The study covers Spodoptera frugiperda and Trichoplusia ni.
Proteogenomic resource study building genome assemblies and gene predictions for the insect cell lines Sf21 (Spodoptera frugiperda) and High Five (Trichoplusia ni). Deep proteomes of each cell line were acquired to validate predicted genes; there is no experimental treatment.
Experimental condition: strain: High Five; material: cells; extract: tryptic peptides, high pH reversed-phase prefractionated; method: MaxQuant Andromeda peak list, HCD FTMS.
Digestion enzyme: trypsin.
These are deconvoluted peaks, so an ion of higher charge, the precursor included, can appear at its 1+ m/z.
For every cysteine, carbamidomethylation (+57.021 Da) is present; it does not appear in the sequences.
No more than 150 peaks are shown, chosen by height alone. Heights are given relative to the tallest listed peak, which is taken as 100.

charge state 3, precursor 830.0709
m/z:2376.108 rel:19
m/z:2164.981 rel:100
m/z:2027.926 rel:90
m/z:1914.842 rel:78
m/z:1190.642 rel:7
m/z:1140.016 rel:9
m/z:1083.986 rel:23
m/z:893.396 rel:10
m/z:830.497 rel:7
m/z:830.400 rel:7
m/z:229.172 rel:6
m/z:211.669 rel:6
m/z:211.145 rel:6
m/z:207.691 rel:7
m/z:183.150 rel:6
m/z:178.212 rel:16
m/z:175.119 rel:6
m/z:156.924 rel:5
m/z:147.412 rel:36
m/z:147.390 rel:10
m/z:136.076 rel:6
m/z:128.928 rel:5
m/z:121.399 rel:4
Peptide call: LPIHIECFMEERDVSSELQR (confidence 90%)
PTMs: only the fixed ones
Mass error: +0.9 ppm
Bonds covered: 6 of 19
Precursor neutral mass: 2487.191 Da
Order not fixed by the main ion series: L1-P2, C7-Q19
Fragment annotation: 175.119 -> y1; 183.150 -> a2; 211.145 -> b2; 893.396 -> y14(2+); 1914.842 -> y15; 2027.926 -> y16; 2164.981 -> y17